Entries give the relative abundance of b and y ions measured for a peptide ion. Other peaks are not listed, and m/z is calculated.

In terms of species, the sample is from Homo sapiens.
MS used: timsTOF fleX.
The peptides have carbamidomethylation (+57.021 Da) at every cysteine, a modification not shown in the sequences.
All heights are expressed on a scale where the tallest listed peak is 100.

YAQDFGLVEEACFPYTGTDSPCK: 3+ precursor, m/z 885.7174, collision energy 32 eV
307.143 : 14.93 <y2>
363.166 : 52.23 <b3>
404.196 : 50.00 <y3>
478.193 : 31.35 <b4>
491.228 : 52.97 <y4>
514.721 : 47.03 <y9^2>
563.248 : 87.30 <y10^2>
606.255 : 20.15 <y5>
625.262 : 37.30 <b5>
636.782 : 79.12 <y11^2>
682.283 : 39.56 <b6>
707.303 : 41.05 <y6>
716.797 : 55.23 <y12^2>
752.316 : 14.93 <y13^2>
764.324 : 35.81 <y7>
795.367 : 45.51 <b7>
816.837 : 35.81 <y14^2>
865.372 : 47.77 <y8>
881.358 : 85.81 <y15^2>
894.436 : 74.60 <b8>
930.893 : 59.73 <y16^2>
1023.478 : 29.86 <b9>
1028.435 : 38.07 <y9>
1089.479 : 8.21 <y19^2>
1125.488 : 100.00 <y10>
1152.521 : 7.47 <b10>
1223.558 : 6.71 <b11>
1272.557 : 30.61 <y11>
1383.589 : 17.16 <b12>
1432.587 : 26.86 <y12>
1530.657 : 28.36 <b13>

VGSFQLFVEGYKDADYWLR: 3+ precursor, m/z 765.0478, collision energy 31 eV
391.198 : 100.00 <b4>
637.346 : 15.28 <y4>
643.812 : 68.07 <y10^2>
708.333 : 52.78 <y11^2>
887.944 : 90.28 <y14^2>
938.437 : 37.50 <y7>
951.973 : 56.93 <y15^2>
1025.507 : 63.87 <y16^2>
1069.023 : 87.50 <y17^2>

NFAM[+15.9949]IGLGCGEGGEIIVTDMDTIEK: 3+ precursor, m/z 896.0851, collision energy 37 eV
333.156 : 26.32 <b3>
480.191 : 46.07 <b4>
593.275 : 89.49 <b5>
650.297 : 30.28 <b6>
736.355 : 100.00 <y6>
763.381 : 56.60 <b7>
952.429 : 63.15 <y8>
1051.498 : 40.79 <y9>
1164.582 : 92.13 <y10>
1213.068 : 55.28 <y23^2>
1409.582 : 13.16 <b14>

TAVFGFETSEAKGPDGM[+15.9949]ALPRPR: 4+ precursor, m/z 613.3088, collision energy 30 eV
457.255 : 86.67 <y8^2>
525.326 : 82.67 <y4>
591.806 : 96.00 <y11^2>
655.854 : 98.68 <y12^2>
691.372 : 64.01 <y13^2>
755.893 : 100.00 <y14^2>
799.409 : 14.66 <y15^2>
849.933 : 85.35 <y16^2>
914.455 : 24.00 <y17^2>
987.989 : 64.01 <y18^2>
1016.499 : 24.00 <y19^2>